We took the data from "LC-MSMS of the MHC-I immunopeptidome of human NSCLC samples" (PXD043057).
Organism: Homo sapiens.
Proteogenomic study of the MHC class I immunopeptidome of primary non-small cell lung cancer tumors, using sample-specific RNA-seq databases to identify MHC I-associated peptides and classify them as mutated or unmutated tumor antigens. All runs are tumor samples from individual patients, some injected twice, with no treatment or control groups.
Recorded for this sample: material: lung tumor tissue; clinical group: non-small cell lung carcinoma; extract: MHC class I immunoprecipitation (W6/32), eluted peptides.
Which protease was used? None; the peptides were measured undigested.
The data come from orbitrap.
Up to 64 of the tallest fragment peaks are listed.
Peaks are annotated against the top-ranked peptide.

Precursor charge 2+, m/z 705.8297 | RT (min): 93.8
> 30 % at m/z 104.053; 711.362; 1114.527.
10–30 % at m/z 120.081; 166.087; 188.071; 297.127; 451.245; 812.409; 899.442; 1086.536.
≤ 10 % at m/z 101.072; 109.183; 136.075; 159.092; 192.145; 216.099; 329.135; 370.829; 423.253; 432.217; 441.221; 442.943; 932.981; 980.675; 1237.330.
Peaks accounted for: 101.072 = immonium Q, 104.053 = immonium M, 120.081 = immonium F, 136.075 = immonium Y, 166.087 = y1, 216.099 = int SQ, 297.127 = y2, 423.253 = a3, 441.221 = b7-H2O^2, 451.245 = b3, 711.362 = b5, 812.409 = b6, 899.442 = b7, 1086.536 = a9, 1114.527 = b9
Call: RFFPYTSSQMF [0.99]
Molecular formula: C67H91N15O17S | Calculated monoisotopic mass: 1409.6438 Da | Precursor mass error: +0.7 ppm | Share of listed intensity explained: 81% | Cleavages seen: 6 of 10 | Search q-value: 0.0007 | Protein match: E3 SUMO-protein ligase PIAS1 (PIAS1, O75925) | Position in protein: 579-589 | Taxon: Homo sapiens | Observed mass: 1409.645 Da | Residues whose order the peaks leave open: R1-F3, P4-Y5, S8-Q9